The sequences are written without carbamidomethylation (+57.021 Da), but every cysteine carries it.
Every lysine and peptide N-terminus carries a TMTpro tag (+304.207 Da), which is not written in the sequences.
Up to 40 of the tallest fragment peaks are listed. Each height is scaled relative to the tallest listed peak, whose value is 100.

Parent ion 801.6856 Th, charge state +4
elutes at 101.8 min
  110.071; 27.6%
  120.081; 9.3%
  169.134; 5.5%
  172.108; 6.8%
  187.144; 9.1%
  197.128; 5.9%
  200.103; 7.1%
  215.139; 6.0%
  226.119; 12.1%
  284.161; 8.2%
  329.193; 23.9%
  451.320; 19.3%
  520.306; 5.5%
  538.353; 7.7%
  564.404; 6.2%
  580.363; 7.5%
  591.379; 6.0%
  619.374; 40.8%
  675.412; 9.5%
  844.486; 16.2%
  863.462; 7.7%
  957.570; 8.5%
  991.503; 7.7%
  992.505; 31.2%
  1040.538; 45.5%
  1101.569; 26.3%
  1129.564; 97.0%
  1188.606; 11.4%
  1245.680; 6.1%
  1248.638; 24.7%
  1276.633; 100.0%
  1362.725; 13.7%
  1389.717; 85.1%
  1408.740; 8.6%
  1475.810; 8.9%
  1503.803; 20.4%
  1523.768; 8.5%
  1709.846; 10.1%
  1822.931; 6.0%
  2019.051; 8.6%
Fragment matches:
y1 +K	451.320
y2 +S	538.353
y3 +H	675.412
y9	1245.680
y10 +Y	1408.740
y11 +D	1523.768
y12 +W	1709.846
y13 +L	1822.931
y15 +PV	2019.051
b3 +ASG	520.306
b4 +V	619.374
b6 +PQ	844.486
b7 +L	957.570
y22-NH3++	1362.725
a4	591.379
imm(H)	110.071
Possible sequences:
1) ASGVPQLVEPVLWDYGADLDVHSK, secure, 99%
Modified residues: only the fixed ones; Chemical formula: C134[13C]14H229N31[15N]4O43; Theoretical neutral mass: 3202.7160 Da; Matched intensity: 26%; Backbone bonds with an ion: 13 of 23; Neutral mass: 3202.713 Da

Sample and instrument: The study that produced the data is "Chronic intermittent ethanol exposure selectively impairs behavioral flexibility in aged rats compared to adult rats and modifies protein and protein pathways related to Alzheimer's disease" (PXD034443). Derived from Rattus norvegicus. The sample: material: hippocampus; time: young adult (8 weeks old at start); tmt mix: ethanol gavage and water gavage rats; fraction: 1. Protein digestion was performed with trypsin. The spectra were recorded on Q Exactive HF.